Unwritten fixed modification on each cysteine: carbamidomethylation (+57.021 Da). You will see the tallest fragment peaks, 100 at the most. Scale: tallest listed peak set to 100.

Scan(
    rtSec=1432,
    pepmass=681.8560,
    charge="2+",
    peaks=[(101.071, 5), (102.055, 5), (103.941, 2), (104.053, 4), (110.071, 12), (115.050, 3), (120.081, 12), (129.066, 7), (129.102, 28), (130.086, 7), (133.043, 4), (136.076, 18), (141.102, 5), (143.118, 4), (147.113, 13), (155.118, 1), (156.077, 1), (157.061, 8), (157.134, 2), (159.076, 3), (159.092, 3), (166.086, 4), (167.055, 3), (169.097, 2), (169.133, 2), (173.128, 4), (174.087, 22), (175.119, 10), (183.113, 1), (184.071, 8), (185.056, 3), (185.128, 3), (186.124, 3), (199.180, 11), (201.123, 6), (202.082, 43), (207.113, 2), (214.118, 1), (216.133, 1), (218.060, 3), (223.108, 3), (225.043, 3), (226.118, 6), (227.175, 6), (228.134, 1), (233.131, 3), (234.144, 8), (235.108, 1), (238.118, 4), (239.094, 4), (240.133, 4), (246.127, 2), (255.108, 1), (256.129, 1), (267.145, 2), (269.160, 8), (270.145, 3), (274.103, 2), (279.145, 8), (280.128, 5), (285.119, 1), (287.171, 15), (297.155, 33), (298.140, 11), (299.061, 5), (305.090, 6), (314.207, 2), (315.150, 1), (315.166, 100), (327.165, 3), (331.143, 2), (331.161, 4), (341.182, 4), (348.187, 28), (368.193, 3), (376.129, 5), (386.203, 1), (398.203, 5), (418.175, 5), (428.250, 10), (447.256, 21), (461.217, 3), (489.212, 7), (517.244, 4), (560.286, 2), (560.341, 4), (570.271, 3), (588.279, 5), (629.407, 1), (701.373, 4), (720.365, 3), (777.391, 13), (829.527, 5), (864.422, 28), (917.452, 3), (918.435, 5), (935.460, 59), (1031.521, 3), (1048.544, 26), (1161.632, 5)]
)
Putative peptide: NSLIASGCIVNSK (0.99)
Elemental formula: C56H99N17O20S
Mass error: +0.1 ppm
Share of listed intensity explained: 71%
Bonds covered: 11 of 12
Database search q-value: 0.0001
Protein's organism: Roseburia intestinalis
Precursor neutral mass: 1361.697 Da
Peaks accounted for:
* 129.102 = y1-H2O+
* 130.086 = y1-NH3+
* 133.043 = immonium C(cam)
* 147.113 = y1+
* 157.134 = int IA-CO
* 159.076 = int AS
* 173.128 = int SL-CO
* 174.087 = a2+
* 183.113 = int SL-H2O
* 184.071 = b2-H2O+
* 185.056 = b2-NH3+
* 185.128 = int IA
* 186.124 = int VN-CO
* 199.180 = int LI-CO
* 201.123 = int SL
* 202.082 = b2+
* 214.118 = int VN
* 216.133 = y2-H2O+
* 218.060 = int GC
* 227.175 = int LI
* 234.144 = y2+
* 287.171 = a3+
* 297.155 = b3-H2O+
* 298.140 = b3-NH3+
* 305.090 = int SGC
* 314.207 = int SLI
* 315.166 = b3+
* 331.143 = int GCI
* 331.161 = y3-NH3+
* 348.187 = y3+
* 376.129 = int ASGC
* 418.175 = int SGCI
* 428.250 = b4+
* 447.256 = y4+
* 560.341 = y5+
* 720.365 = y6+
* 777.391 = y7+
* 864.422 = y8+
* 917.452 = y9-H2O+
* 918.435 = y9-NH3+
* 935.460 = y9+
* 1031.521 = y10-NH3+
* 1048.544 = y10+
* 1161.632 = y11+

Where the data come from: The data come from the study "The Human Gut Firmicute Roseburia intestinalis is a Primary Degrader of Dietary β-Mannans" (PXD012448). This sample is of Roseburia intestinalis L1-82 origin. Experimental condition: strain: L1-82; genome: PRJNA30005; medium: YCFA with 0.5% glucose; time: mid-exponential phase. Peptides were generated by digestion with trypsin. Fragmentation was carried out by HCD, with Q Exactive as the instrument.